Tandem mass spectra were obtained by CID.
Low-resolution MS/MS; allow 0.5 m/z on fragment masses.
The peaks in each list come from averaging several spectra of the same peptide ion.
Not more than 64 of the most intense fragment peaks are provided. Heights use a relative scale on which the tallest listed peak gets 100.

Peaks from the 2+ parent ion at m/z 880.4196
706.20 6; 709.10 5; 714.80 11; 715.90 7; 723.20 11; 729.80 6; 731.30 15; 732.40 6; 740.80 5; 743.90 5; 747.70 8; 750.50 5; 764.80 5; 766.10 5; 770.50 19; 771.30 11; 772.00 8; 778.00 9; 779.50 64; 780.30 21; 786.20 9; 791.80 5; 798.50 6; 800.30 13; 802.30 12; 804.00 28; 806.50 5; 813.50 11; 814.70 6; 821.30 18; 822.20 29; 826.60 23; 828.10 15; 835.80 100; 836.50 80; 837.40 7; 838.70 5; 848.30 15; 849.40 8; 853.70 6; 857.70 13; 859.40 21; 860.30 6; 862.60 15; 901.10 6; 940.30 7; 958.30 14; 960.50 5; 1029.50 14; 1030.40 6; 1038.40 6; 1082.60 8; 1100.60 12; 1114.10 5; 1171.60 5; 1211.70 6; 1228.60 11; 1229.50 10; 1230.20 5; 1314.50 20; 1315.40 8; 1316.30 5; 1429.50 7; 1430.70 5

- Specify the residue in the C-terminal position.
  Alanine, written A.

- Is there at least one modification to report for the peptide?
  Yes, the peptide carries oxidation on M2.

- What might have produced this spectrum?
  AM(ox)IEAGAAAVHFEDQLA (99%)

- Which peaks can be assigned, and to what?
  b16++ or y16-H2O++ at 835.80; b15++ at 779.50; y7 at 859.40; b13 at 1314.50; b8 at 731.30; y9 at 1029.50; y8 at 958.30; y10 at 1100.60; b9 at 802.30; y14++ at 714.80; y12 at 1228.60; y12 13C at 1229.50; b13 13C at 1315.40; y10-H2O at 1082.60; b14 at 1429.50; y7 13C at 860.30; y9 13C at 1030.40; b11 at 1038.40; b8 13C at 732.40; b14 13C at 1430.70; y11 at 1171.60

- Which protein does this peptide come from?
  Isocitrate lyase (aceA, P0A9G6), residues 174 to 190.

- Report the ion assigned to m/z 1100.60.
  m/z 1100.60: y10, the last 10 residues (AAVHFEDQLA), charge 1+.

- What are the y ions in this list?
  y7, y8, y9, y10, y11, y12 and y14.